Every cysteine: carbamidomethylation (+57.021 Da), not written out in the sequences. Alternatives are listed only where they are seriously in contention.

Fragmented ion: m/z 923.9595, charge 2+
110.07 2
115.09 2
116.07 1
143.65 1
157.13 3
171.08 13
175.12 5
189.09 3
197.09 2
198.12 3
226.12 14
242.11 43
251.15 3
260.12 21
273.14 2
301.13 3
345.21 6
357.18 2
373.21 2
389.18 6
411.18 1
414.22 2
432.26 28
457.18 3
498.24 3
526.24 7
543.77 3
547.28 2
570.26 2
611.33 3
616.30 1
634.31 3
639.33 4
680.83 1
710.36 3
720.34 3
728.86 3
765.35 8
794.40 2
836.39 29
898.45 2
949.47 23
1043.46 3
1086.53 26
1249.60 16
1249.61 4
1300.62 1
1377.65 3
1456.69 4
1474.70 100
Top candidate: TSAIPQYHLAMSDGSIR 99%
Formula: C79H127N23O26S
Monoisotopic mass: 1845.9043 Da
Mass error: +0.1 ppm
Share of listed intensity explained: 92%
Bonds covered: 13 of 16
Fragment annotation: imm. H 110.07; b2-H2O 171.08; y1 175.12; b2 189.09; int(PQ-CO) 198.12; int(PQ) 226.12; b3-H2O 242.11; int(HL) 251.15; b3 260.12; int(YH-CO) 273.14; int(YH) 301.13; a4 345.21; b4 373.21; int(PQY) 389.18; int(YHL) 414.22; y4 432.26; int(PQYH) 526.24; y10++ 543.77; y5 547.28; y6-H2O 616.30; y6 634.31; int(PQYHL) 639.33; int(PQYHLA) 710.36; y13-H2O++ 728.86; y7 765.35; y14++ 794.40; y8 836.39; b8 898.45; y9 949.47; y10 1086.53; y11 1249.60; b12 1300.62; y12 1377.65; y13-H2O 1456.69; y13 1474.70

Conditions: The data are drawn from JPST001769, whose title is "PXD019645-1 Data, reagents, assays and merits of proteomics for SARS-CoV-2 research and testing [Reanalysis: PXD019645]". Protein digestion was performed with trypsin. Source instrument: Orbitrap Fusion Lumos.